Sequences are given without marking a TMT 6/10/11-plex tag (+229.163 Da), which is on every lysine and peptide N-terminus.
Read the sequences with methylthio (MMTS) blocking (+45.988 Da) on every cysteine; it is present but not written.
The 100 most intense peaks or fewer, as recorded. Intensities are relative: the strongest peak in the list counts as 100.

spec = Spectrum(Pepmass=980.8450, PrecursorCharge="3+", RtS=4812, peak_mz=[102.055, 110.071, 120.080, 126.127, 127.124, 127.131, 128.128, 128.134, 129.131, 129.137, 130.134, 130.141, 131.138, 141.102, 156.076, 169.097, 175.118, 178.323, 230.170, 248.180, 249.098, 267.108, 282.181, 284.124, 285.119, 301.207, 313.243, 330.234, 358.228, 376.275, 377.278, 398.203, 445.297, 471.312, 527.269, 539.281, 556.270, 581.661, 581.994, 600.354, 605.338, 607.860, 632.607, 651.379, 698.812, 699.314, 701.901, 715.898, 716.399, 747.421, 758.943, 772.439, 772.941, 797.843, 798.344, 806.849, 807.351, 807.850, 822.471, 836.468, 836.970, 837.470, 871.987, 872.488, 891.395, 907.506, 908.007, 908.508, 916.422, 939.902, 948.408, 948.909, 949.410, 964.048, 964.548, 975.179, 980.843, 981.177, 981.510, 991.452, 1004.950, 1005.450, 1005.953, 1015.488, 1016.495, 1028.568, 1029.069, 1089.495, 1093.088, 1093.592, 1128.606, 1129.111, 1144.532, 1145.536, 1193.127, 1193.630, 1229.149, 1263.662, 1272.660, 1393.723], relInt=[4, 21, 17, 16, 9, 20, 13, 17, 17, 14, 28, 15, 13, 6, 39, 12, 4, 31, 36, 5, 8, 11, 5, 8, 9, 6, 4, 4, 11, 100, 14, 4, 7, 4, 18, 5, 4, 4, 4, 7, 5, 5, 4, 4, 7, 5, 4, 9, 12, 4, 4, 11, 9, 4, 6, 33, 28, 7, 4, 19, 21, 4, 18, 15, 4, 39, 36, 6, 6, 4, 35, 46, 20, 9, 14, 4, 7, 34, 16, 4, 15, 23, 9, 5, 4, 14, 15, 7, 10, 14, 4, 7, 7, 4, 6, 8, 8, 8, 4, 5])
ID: QIEQEKSELQAALEEAEASLEH
Estimated probability: 99%
Modifications: only the fixed ones
Elemental formula: C120[13C]8H208N30[15N]2O46
Theoretical neutral mass: 2939.5130 Da
Error: +0.1 ppm
Intensity explained: 50%
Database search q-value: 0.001
Organism: Mus musculus
Termini: one end was not made by the enzyme
Identified fragments: 102.055 imm E | 110.071 imm H | 126.127 reporter | 127.124 reporter | 127.131 reporter | 128.128 reporter | 128.134 reporter | 129.131 reporter | 129.137 reporter | 130.134 reporter | 130.141 reporter | 131.138 reporter | 156.076 y1 | 230.170 intact tag | 267.108 y2-18 | 285.119 y2 | 330.234 a1 | 358.228 b1 | 398.203 y3 | 471.312 b2 | 556.270 y5 | 600.354 b3 | 607.860 b6^2 | 651.379 b7^2 | 715.898 b8^2 | 716.399 b8^2 13C | 772.439 b9^2 | 772.941 b9^2 13C | 836.468 b10^2 | 836.970 b10^2 13C | 837.470 b10^2 13C2 | 871.987 b11^2 | 872.488 b11^2 13C | 907.506 b12^2 | 908.007 b12^2 13C | 908.508 b12^2 13C2 | 964.048 b13^2 | 964.548 b13^2 13C | 980.843 parent^3 | 1028.568 b14^2 | 1029.069 b14^2 13C | 1093.088 b15^2 | 1093.592 b15^2 13C | 1128.606 b16^2 | 1129.111 b16^2 13C | 1193.127 b17^2 | 1193.630 b17^2 13C | 1263.662 b19-17^2

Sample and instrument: The sample derives from Mus musculus. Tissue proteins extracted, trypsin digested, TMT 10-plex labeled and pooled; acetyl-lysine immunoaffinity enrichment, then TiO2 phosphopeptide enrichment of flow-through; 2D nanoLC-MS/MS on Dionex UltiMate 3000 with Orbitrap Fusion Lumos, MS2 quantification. Sample conditions: strain: C57BL/6J; material: quadriceps muscle; extract: TiO2 phosphopeptide enrichment (acetyl-lysine flow-through); sex: female; mixed groups: young, aged, aged + Corylin, pooled reference. The digestion used trypsin. Data were collected on Orbitrap Fusion Lumos.